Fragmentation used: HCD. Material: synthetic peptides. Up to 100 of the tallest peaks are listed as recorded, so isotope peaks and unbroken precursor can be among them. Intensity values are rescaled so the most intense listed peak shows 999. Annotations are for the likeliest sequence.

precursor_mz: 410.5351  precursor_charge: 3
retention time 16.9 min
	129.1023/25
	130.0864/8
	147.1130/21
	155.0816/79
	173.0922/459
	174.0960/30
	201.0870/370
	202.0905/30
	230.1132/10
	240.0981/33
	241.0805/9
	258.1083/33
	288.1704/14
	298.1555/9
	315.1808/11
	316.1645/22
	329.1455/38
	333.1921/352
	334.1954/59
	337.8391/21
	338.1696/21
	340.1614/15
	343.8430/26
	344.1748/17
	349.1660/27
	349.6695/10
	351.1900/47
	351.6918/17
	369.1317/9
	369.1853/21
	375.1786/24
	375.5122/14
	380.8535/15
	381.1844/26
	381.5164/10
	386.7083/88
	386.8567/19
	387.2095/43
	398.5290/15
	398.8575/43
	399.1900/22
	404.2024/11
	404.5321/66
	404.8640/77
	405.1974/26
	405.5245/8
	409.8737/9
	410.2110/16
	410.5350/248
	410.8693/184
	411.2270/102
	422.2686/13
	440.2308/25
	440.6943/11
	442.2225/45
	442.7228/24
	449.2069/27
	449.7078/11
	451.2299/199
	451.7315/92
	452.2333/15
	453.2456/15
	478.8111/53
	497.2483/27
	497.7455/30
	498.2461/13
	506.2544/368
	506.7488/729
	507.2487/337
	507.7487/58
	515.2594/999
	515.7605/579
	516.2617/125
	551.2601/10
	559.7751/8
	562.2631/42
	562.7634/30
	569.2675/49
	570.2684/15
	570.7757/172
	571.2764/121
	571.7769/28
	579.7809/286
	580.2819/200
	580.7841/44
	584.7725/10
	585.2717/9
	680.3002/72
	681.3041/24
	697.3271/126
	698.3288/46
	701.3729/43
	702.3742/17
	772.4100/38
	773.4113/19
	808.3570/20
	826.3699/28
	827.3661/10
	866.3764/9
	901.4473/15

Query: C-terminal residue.
It is lysine (K).

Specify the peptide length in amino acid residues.
A total of 10 residues.

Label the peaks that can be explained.
129.1023 [y1-H2O], 130.0864 [y1-NH3], 147.1130 [y1], 173.0922 [a2], 174.0960 [a2 13C], 201.0870 [b2], 202.0905 [b2 13C], 230.1132 [int(EQ-CO)], 240.0981 [int(EQ-H2O)], 258.1083 [int(EQ)], 315.1808 [y2-H2O], 316.1645 [y2-NH3], 329.1455 [b3], 333.1921 [y2], 334.1954 [y2 13C], 343.8430 [y8 3+], 344.1748 [y8 3+ 13C], 351.1900 [y5 2+], 351.6918 [y5 2+ 13C], 369.1853 [int(PRD)], 386.7083 [y6 2+], 386.8567 [y9 3+], 387.2095 [y6 2+ 13C], 404.5321 [p-H2O 3+], 404.8640 [p-NH3 3+], 405.1974 [p-NH3 3+ 13C], 410.5350 [p 3+], 410.8693 [p 3+ 13C], 440.6943 [b8-NH3 2+], 442.2225 [y7-H2O 2+], 442.7228 [y7-H2O 2+ 13C], 449.2069 [b8 2+], 449.7078 [b8 2+ 13C], 451.2299 [y7 2+], 451.7315 [y7 2+ 13C], 452.2333 [y7 2+ 13C2], 506.2544 [y8-H2O 2+], 506.7488 [y8-NH3 2+], 507.2487 [y8-NH3 2+ 13C], 507.7487 [y8-NH3 2+ 13C2], 515.2594 [y8 2+], 515.7605 [y8 2+ 13C], 516.2617 [y8 2+ 13C2], 570.7757 [y9-H2O 2+], 571.2764 [y9-H2O 2+ 13C], 571.7769 [y9-H2O 2+ 13C2], 579.7809 [y9 2+], 580.2819 [y9 2+ 13C], 580.7841 [y9 2+ 13C2], 701.3729 [y5], 702.3742 [y5 13C], 772.4100 [y6], 773.4113 [y6 13C], 901.4473 [y7]

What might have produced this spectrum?
AEQEAPRDWK
ID confidence: 99%